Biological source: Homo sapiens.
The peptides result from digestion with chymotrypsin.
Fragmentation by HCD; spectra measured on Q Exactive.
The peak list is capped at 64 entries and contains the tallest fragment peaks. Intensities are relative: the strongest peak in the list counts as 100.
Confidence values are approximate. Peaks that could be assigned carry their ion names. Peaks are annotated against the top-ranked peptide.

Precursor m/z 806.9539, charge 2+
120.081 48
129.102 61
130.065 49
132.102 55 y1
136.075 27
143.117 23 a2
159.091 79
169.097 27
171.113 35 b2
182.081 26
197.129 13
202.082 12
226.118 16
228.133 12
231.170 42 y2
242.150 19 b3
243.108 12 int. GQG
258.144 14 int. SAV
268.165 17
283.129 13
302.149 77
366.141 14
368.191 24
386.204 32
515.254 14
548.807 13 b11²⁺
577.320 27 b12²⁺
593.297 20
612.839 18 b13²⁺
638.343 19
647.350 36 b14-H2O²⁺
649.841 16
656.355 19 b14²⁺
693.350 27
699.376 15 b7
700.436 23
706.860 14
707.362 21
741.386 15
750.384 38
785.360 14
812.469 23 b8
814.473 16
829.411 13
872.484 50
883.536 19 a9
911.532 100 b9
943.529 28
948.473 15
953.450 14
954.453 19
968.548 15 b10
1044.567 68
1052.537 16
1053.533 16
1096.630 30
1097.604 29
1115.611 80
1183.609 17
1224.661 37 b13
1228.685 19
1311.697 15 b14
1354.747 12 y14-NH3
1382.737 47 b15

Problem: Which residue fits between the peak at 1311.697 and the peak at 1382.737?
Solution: Gap 71.040: alanine (A), residue mass 71.037.

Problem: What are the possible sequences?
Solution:
* GLATAERLVGQGASAVL, very strong

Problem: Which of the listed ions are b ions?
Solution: b2, b3, b7, b8, b9, b10, b11, b12, b13, b14 and b15.

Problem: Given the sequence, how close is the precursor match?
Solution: The error is -0.7 ppm relative to the theoretical m/z of 806.9545.

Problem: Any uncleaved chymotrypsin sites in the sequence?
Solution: 2, on the C-terminal side of L2 and L8.

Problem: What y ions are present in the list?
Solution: y1 and y2.